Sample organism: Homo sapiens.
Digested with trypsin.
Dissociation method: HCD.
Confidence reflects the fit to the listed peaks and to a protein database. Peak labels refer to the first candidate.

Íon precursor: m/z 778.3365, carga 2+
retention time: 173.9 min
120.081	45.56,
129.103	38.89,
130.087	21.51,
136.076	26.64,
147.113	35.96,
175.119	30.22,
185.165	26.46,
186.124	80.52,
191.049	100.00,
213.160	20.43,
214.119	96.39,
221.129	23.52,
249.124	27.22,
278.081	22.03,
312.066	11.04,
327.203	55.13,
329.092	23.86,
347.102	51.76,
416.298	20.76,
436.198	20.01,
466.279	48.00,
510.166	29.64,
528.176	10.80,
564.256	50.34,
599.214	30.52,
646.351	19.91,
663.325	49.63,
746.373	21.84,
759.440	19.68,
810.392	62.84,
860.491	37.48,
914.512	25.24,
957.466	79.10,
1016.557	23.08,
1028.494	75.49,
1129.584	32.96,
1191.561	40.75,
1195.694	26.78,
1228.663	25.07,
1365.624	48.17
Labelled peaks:
175.119  y1
436.198  y3
564.256  y4
663.325  y5
810.392  y6
957.466  y7
1028.494  y8
1191.561  y9
1365.624  y11
191.049  b1
278.081  b2
528.176  b4
599.214  b5
347.102  b3-H2O
510.166  b4-H2O
120.081  immonium F
136.076  immonium Y
Peptide call: (carb)-M(ox)SSYAFFVQTC(cam)R - 99%
Elemental formula: C67H98N18O21S2; Monoisotopic mass: 1554.6595 Da; Order not shown by the fragments: T10-C11